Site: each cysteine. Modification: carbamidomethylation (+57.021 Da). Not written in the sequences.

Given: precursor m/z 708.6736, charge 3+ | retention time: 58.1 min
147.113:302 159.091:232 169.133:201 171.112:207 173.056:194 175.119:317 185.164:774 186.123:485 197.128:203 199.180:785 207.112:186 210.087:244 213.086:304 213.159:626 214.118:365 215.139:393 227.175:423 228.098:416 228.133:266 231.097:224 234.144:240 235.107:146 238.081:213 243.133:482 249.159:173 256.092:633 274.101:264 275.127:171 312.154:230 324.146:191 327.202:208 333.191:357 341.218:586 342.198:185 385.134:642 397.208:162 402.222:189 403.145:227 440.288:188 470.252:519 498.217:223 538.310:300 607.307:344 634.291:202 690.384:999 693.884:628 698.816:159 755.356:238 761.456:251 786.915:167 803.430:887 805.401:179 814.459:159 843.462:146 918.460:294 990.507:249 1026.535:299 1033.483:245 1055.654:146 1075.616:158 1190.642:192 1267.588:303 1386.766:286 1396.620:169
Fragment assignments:
* 147.113 = y1
* 159.091 = imm. W
* 173.056 = b2
* 256.092 = b3-H2O
* 274.101 = b3
* 312.154 = int. DPV
* 333.191 = y2
* 385.134 = b4-H2O
* 402.222 = y6 2+
* 403.145 = b4
* 470.252 = y3
* 498.217 = b5-H2O
* 607.307 = y4
* 634.291 = y10 2+
* 698.816 = y11 2+
* 755.356 = y12 2+
* 803.430 = y6
* 918.460 = y7
* 1033.483 = y8
* 1267.588 = y10
* 1396.620 = y11
Assignment: DGTEIVLESFDDPVHHWK
Match probability: 99%
Precursor error: +1.4 ppm | Share of listed intensity explained: 34% | Backbone bonds with an ion: 13 of 17 | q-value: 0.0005 | Taxon: Phaeodactylum tricornutum | Precursor neutral mass: 2122.999 Da

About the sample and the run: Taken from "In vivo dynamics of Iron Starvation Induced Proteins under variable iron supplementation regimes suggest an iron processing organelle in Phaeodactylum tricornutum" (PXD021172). Species sampled: Phaeodactylum tricornutum. Experimental condition: material: cells. Peptides were generated by digestion with trypsin. Measurements were performed with Q Exactive Plus as the instrument.